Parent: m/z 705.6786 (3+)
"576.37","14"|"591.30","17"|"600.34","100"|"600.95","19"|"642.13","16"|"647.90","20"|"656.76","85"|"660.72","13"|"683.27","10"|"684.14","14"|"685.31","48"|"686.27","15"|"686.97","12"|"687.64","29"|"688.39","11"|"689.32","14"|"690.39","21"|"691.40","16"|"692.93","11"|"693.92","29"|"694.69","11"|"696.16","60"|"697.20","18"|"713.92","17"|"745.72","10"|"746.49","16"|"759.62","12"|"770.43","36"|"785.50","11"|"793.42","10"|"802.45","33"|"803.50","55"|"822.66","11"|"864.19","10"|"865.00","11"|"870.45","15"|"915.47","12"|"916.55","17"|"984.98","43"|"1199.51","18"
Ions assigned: y5+ at 576.37, b10-H2O++ at 591.30, b5+ or b10++ at 600.34, b11-H2O++ at 647.90, b11++ at 656.76, b12++ at 685.31, y6+ at 689.32, b13++ at 713.92, y7+ at 746.49, b14++ at 770.43, y8-H2O+ at 785.50, y8+ at 803.50, y9+ at 916.55, b18++ at 984.98, b10+ at 1199.51
Proposed peptide: QDNIEQEENVLGGLN[Deamidated]SNLK (tentative, 45%); QDNIEQEENVLGGLNSN[Deamidated]LK (tentative, 40%)
These differ only in where the modification sits.

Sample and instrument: Species in the dataset: Bathymodiolus thermophilus and Bathymodiolus azoricus. Digestion protease: trypsin. Fragment tolerance: 0.5 m/z.